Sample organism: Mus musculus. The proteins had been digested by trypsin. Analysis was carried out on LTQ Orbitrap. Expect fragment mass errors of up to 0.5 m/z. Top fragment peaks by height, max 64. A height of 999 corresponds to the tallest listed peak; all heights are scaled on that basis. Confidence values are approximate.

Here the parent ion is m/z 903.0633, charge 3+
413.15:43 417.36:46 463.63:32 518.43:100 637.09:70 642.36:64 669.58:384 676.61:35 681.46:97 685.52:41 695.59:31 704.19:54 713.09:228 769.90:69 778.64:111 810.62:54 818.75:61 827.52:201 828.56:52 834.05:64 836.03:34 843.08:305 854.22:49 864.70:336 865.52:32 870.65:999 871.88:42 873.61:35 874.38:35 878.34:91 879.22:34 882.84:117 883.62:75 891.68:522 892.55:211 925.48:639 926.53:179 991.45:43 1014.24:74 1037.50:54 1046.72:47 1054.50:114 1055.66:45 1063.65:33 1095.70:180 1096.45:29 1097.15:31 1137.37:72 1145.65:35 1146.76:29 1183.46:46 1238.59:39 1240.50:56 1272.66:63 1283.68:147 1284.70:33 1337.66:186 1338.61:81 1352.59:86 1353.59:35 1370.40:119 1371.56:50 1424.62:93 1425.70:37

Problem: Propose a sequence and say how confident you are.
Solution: RLKS[+79.9663]VEDEMDSPGEEPFYTGQGR (0.99)

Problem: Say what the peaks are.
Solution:
- 417.36: y4
- 518.43: y5
- 637.09: b11-H3PO4++
- 642.36: b10++
- 669.58: y12++
- 681.46: y6
- 685.52: b12-H3PO4++
- 695.59: b6-H3PO4
- 713.09: y13++
- 778.64: b14-H3PO4++
- 827.52: b14++
- 836.03: y15++
- 843.08: b15-H3PO4++
- 870.65: precursor-H3PO4+++
- 882.84: b15-H2O++
- 891.68: b16-H3PO4++ or b15++
- 925.48: y8
- 926.53: y8 isotope
- 1046.72: b18-H3PO4++
- 1054.50: y9
- 1055.66: y9 isotope
- 1095.70: b18++
- 1097.15: b19-H3PO4++
- 1183.46: y10
- 1238.59: b21++
- 1240.50: y11
- 1272.66: b11-H3PO4
- 1283.68: b10
- 1284.70: b10 isotope
- 1337.66: y12
- 1338.61: y12 isotope
- 1352.59: b11-H2O
- 1370.40: b11
- 1371.56: b11 isotope
- 1424.62: y13
- 1425.70: y13 isotope

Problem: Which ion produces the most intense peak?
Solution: m/z 870.65 is due to precursor-H3PO4+++, that is, the whole peptide after loss of phosphoric acid.

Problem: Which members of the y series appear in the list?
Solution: y4, y5, y6, y8, y9, y10, y11, y12, y13 and y15.